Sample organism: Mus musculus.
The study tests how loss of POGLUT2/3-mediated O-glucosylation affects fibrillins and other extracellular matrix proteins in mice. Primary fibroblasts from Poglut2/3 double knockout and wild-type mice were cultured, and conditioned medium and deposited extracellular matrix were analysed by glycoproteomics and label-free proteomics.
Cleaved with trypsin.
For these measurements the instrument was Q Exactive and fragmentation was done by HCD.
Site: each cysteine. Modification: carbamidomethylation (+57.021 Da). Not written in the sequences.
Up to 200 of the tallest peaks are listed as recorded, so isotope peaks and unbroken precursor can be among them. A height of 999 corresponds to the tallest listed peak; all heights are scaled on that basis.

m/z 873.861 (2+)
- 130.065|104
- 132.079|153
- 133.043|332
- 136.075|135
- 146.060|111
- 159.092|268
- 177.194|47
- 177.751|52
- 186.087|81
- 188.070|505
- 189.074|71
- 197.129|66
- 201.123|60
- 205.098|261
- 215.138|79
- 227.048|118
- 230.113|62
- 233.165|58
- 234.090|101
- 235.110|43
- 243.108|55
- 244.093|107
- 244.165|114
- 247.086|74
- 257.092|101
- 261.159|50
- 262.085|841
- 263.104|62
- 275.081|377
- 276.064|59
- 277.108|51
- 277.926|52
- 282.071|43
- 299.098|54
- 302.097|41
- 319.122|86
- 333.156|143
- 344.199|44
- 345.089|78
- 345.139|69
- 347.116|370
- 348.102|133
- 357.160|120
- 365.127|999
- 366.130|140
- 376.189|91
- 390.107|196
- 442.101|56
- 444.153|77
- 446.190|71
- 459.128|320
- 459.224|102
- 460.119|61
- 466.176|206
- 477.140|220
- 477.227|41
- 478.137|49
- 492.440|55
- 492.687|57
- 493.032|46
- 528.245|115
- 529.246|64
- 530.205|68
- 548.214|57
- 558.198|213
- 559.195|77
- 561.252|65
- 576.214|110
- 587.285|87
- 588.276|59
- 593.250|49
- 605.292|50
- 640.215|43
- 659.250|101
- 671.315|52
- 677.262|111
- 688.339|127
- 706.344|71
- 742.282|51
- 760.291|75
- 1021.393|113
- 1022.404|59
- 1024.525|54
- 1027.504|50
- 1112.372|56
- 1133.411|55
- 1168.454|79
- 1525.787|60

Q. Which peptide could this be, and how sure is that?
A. {"NCDSVTTQDFLTCW": "99%"}

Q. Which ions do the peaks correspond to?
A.
133.043 → Imm-C(cam)
159.092 → Imm-W
205.098 → y1
247.086 → a2
275.081 → b2
345.139 → int. TQD
347.116 → y2-H2O
365.127 → y2
366.130 → y2 iso1
376.189 → int. DFL
390.107 → b3
446.190 → int. TTQD
459.128 → b4-H2O
460.119 → b4-NH3
466.176 → y3
477.140 → b4
548.214 → a5
558.198 → b5-H2O
561.252 → y4-H2O
576.214 → b5
659.250 → b6-H2O
677.262 → b6
760.291 → b7-H2O
1021.393 → b9
1022.404 → b9 iso1
1168.454 → b10